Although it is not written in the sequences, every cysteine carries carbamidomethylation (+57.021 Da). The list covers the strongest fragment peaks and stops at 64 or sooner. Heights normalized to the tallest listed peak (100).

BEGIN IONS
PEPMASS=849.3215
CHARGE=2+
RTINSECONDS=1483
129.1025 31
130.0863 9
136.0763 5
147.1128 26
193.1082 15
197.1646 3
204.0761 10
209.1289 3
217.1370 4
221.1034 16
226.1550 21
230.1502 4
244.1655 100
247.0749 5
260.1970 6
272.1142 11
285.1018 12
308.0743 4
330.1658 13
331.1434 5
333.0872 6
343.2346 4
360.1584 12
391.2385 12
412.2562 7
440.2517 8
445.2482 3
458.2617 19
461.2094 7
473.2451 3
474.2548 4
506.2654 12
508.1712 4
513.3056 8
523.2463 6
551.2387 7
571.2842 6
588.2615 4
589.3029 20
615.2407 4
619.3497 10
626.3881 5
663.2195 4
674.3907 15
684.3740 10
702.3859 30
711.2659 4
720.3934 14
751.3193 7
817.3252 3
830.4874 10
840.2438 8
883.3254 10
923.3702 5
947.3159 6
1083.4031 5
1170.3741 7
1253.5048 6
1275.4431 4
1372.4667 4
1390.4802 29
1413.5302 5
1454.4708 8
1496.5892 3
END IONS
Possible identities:
#1 HM(ox)CGLCGDYNDDPK: confident
Chemical formula: C67H100N20O26S3
Calculated mass: 1696.6280 Da
Precursor error: +0.3 ppm
Matched intensity: 49%
Bonds covered: 8 of 13
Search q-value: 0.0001
Taxon: Mus musculus
Stretches of unproven order: H1-M2, G4-L5, G7-D8, N10-D12
Marked peaks: 244.17 [y2], 129.10 [y1-18], 1390.48 [b12-64], 147.11 [y1], 226.16 [y2-18], 221.10 [b2-64], 285.10 [b2], 130.09 [y1-17], 1454.47 [b12], 551.24 [b5-64], 751.32 [y6], 947.32 [b8], 333.09 [internal CGD], 1253.50 [y11], 136.08 [imm(Y)], 1083.40 [y9], 923.37 [y8], 331.14 [internal CGL], 1413.53 [y12], 1275.44 [b11-64], 588.26 [y5], 615.24 [b5], 711.27 [b6-64], 817.33 [precursor-64^2]

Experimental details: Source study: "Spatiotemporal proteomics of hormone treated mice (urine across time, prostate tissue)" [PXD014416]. In terms of species, the sample is from Mus musculus. Sample details: material: prostate; treatment: untreated; time: 8 weeks. Protein cleavage by trypsin. Acquisition: HCD on Q Exactive.